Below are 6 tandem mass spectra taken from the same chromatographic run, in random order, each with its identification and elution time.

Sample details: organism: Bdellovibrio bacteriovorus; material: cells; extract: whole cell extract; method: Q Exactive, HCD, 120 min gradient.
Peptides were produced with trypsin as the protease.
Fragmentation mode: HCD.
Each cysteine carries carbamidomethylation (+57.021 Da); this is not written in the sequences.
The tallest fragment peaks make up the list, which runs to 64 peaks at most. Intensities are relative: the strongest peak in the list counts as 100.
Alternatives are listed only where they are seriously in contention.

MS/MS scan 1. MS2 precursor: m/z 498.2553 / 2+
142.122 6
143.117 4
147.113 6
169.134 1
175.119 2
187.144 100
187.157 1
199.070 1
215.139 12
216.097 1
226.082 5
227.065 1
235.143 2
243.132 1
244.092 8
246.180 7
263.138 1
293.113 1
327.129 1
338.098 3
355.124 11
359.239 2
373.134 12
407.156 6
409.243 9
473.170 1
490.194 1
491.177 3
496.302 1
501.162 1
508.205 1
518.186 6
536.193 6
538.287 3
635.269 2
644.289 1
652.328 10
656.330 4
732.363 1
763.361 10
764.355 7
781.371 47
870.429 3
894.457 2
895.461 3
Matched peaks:
mz,ion
147.11,y1
187.14,a2
215.14,b2
216.10,internal-EN-CO
226.08,internal-EN-H2O
235.14,internal-YV-CO
243.13,internal-IE
244.09,internal-EN
246.18,y2
263.14,internal-YV
293.11,internal-EY
355.12,internal-ENE-H2O
373.13,internal-ENE
409.24,y3
536.19,internal-ENEY
538.29,y4
652.33,y5
763.36,y6-H2O
781.37,y6
894.46,y7
Peptide: TIENEYVK (very strong)
Looks chimeric with: YNESEDVCHAIR/3 at m/z 498.22, with y1 175.12, y3 359.24, b3 407.16, y4 496.30, y5 656.33
tR = 54.7 min

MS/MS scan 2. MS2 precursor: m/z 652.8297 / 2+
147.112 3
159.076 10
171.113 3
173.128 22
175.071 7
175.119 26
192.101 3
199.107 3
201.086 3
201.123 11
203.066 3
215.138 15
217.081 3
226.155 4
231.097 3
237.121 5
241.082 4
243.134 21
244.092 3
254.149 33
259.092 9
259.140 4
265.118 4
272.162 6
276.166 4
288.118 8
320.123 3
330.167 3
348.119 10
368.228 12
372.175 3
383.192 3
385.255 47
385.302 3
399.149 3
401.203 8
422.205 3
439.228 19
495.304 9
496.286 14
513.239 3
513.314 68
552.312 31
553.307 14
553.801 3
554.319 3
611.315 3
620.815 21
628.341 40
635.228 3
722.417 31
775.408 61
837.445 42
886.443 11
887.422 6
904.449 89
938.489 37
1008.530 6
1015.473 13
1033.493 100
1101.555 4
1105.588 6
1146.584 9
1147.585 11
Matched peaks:
mz,ion
159.08,b2
173.13,internal-SI-CO
175.12,y1
201.12,internal-SI
215.14,internal-IE-CO
231.10,internal-EE-CO
241.08,internal-EE-H2O
243.13,internal-IE
244.09,internal-DQ
254.15,b3-H2O
259.09,internal-EE
272.16,b3
330.17,internal-SIE
368.23,y3-NH3
372.18,internal-IEE
383.19,b4-H2O
385.26,y3
401.20,b4
495.30,y4-H2O
496.29,y4-NH3
513.31,y4
611.32,y5-NH3
628.34,y5
775.41,y6
886.44,y7-H2O
887.42,y7-NH3
904.45,y7
1015.47,y8-H2O
1033.49,y8
1146.58,y9
1147.59,y9 13C
Peptide: ASIEEFDQPLR (very strong)
tR = 94.7 min

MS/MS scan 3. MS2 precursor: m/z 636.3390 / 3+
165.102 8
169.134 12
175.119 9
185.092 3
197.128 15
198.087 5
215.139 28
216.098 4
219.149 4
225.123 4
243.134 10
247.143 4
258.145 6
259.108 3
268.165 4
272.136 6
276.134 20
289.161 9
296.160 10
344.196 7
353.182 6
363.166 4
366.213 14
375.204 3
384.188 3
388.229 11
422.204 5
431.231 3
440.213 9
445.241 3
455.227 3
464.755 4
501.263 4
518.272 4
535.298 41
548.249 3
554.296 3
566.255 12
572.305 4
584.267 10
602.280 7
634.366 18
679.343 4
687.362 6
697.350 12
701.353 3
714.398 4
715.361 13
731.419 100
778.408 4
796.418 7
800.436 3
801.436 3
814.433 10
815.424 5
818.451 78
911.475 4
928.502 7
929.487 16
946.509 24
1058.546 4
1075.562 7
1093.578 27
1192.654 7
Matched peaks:
mz,ion
169.13,internal-PV-CO
175.12,y1
185.09,internal-SP
197.13,internal-PV
198.09,internal-QS-H2O
215.14,a2
216.10,internal-QS
219.15,internal-VF-CO
225.12,b2-H2O
243.13,b2
247.14,internal-VF
258.15,internal-SGL
272.14,y2-NH3
276.13,internal-FQ
289.16,y2
296.16,b3-H2O
344.20,internal-PVF
353.18,b4-H2O
363.17,internal-FQS
366.21,y6^2+
375.20,internal-VFQ
388.23,y3
431.23,internal-SPVF
440.21,b5-H2O
464.76,y8-H2O^2+
518.27,y4-NH3
535.30,y4
584.27,b7-H2O
602.28,b7
634.37,y5
687.36,a8
697.35,b8-H2O
714.40,y6-NH3
715.36,b8
731.42,y6
796.42,b9-H2O
800.44,y7-H2O
801.44,y7-H2O 13C
814.43,b9
818.45,y7
928.50,y8-H2O
929.49,y8-NH3
946.51,y8
1075.56,y9-H2O
1093.58,y9
1192.65,y10
Peptide: ELAGSSGLVFQSPVFVNR (very strong)
tR = 125.6 min

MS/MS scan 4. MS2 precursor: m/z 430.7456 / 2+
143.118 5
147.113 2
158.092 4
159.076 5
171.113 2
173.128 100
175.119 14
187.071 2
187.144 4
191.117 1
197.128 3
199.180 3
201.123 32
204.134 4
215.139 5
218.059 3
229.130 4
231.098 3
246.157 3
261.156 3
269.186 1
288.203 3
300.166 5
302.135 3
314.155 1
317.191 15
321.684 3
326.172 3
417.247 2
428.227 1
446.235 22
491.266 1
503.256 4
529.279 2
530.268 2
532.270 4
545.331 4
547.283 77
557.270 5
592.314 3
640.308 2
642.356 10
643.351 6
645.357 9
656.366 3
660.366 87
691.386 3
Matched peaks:
mz,ion
158.09,y1-NH3
173.13,a2
175.12,y1
187.14,internal-LT-CO
197.13,internal-LT-H2O
201.12,b2
215.14,internal-LT
229.13,y2-NH3
231.10,internal-TE
246.16,y2
300.17,y3-NH3
302.14,internal-TEA
317.19,y3
321.68,y6-H2O^2+
428.23,y4-H2O
446.24,y4
547.28,y5
642.36,y6-H2O
660.37,y6
Peptide: SLLTEAAR (very strong)
tR = 63.7 min

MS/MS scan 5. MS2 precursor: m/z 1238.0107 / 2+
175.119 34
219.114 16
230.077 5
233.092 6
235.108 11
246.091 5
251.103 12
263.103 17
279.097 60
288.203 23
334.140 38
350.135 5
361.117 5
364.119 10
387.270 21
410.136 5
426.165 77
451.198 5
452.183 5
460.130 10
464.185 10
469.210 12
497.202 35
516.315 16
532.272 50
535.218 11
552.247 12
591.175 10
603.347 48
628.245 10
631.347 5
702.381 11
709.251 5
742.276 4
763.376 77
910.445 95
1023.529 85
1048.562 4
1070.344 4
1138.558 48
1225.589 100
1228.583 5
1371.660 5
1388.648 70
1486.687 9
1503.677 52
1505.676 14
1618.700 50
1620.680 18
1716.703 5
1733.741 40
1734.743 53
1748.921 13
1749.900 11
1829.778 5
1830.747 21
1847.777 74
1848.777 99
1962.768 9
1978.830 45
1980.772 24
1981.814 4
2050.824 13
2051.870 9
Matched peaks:
mz,ion
175.12,y1
219.11,internal-FA
230.08,internal-ND
235.11,internal-DF-CO
246.09,internal-MN
251.10,a2
263.10,internal-DF
279.10,b2
288.20,y2
334.14,internal-DFA
361.12,internal-MND
387.27,y3
426.17,b3
460.13,internal-NDDD
469.21,a4
497.20,b4
516.32,y4
603.35,y5
628.25,b5
763.38,y6
910.45,y7
1023.53,y8
1070.34,b9-NH3
1138.56,y9
1225.59,y10
1388.65,y11
1503.68,y12
1618.70,y13
1716.70,y14-NH3
1733.74,y14
1734.74,y14 13C
1829.78,y15-H2O
1830.75,y15-NH3
1847.78,y15
1848.78,y15 13C
1978.83,y16
Peptide: YDFAMNDDDYSDLFCSEVIR (very strong)
tR = 134.6 min

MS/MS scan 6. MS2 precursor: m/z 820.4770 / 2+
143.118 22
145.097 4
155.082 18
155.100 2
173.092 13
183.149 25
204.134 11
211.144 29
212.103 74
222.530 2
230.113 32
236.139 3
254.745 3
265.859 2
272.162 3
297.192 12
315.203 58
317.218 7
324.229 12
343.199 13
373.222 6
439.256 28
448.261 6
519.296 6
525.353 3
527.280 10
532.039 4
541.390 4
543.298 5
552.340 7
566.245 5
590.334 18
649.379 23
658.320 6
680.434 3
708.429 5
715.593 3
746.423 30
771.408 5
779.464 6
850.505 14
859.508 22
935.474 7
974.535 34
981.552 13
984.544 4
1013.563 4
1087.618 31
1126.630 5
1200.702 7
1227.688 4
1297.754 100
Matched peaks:
mz,ion
145.10,a2
155.08,b2-H2O
173.09,b2
183.15,internal-IP-CO
204.13,y2
211.14,internal-IP
212.10,b3-H2O
230.11,b3
272.16,internal-TGI
315.20,a4
317.22,y3
324.23,internal-IPL
343.20,b4
439.26,internal-PLID
448.26,y4
519.30,y5
552.34,internal-PLIDL
590.33,y6
649.38,y13^2+
746.42,y8
859.51,y9
974.54,y10
1087.62,y11
1200.70,y12
1297.75,y13
Peptide: ATGIPLIDLGVAAMLGK (very strong)
tR = 145.5 min